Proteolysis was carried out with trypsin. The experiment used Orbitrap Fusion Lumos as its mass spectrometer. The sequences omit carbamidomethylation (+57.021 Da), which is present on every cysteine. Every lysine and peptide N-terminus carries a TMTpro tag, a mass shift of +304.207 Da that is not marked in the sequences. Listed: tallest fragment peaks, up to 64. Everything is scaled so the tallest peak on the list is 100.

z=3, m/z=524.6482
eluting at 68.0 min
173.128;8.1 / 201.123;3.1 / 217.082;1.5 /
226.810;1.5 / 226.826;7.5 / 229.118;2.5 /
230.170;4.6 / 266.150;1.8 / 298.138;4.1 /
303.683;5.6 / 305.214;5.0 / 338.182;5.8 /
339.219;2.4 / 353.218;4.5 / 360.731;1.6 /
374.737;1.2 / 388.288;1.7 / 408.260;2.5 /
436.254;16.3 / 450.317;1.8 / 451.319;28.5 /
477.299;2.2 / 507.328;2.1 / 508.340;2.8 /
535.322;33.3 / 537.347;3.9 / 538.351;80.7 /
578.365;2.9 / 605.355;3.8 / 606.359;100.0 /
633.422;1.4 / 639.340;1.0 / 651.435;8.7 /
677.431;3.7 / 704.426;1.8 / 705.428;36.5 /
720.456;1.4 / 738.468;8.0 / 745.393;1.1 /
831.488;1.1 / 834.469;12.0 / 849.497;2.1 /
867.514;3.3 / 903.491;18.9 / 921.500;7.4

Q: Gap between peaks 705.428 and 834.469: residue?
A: The difference is 129.041, which corresponds to glutamate (E), residue mass 129.043.

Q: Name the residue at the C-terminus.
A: Residue: lysine (K).

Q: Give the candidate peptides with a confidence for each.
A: MVAVESLSK, firm

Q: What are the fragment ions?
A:
- 451.319: y1 +K
- 538.351: y2 +S
- 651.435: y3 +L
- 738.468: y4 +S
- 867.514: y5 +E
- 436.254: b1 +M
- 535.322: b2 +V
- 606.359: b3 +A
- 705.428: b4 +V
- 834.469: b5 +E
- 921.500: b6 +S
- 633.422: y3-18
- 720.456: y4-18
- 360.731: y4-18^2
- 849.497: y5-18
- 903.491: b6-18
- 408.260: a1
- 507.328: a2
- 578.365: a3
- 677.431: a4
- 173.128: internal SL-28
- 201.123: internal SL
- 217.082: internal ES
- 229.118: internal VE
- 305.214: cleaved tag

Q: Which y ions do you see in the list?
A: y1, y2, y3, y4 and y5.

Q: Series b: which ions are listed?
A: b1, b2, b3, b4, b5 and b6.